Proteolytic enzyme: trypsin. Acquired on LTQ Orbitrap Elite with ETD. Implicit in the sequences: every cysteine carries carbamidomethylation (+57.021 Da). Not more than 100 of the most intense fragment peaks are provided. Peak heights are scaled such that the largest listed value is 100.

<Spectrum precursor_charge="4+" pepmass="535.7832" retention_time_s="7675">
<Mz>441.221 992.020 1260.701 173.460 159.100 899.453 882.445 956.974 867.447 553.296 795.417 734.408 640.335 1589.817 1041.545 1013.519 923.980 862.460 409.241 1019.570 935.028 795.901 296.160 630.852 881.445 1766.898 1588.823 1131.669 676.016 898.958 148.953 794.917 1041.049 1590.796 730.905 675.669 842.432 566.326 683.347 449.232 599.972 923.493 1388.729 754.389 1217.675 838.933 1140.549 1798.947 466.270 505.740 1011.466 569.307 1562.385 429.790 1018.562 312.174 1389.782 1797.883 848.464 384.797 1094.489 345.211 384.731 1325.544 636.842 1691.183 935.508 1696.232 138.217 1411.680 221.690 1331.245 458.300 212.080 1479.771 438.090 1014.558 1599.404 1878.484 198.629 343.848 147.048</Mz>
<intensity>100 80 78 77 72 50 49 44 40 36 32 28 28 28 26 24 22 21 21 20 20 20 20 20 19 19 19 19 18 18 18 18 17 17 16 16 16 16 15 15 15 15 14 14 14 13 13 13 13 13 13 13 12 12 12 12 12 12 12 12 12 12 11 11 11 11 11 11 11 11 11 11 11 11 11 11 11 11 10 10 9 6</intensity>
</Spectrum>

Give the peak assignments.
z1: 159.100
z2: 296.160
c3: 345.211
z3: 409.241
z8²⁺: 441.221
c4: 458.300
z4: 466.270
z9²⁺: 505.740
z5: 553.296
c9²⁺: 566.326
c10²⁺: 630.852
z11²⁺: 640.335
z17³⁺: 675.669
z6+H: 683.347
c6: 734.408
c13²⁺: 794.917
c13²⁺ isotope: 795.417
z14²⁺: 842.432
c7: 862.460
z8: 881.445
z8+H: 882.445
z15²⁺: 898.958
c16²⁺: 923.493
c17²⁺: 992.020
c8: 1018.562
c9: 1131.669
c10: 1260.701
c11: 1388.729
c13: 1588.823
c13 isotope: 1589.817

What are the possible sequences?
VLDIFEQRLEQAESGLHR
Estimated probability: 0.99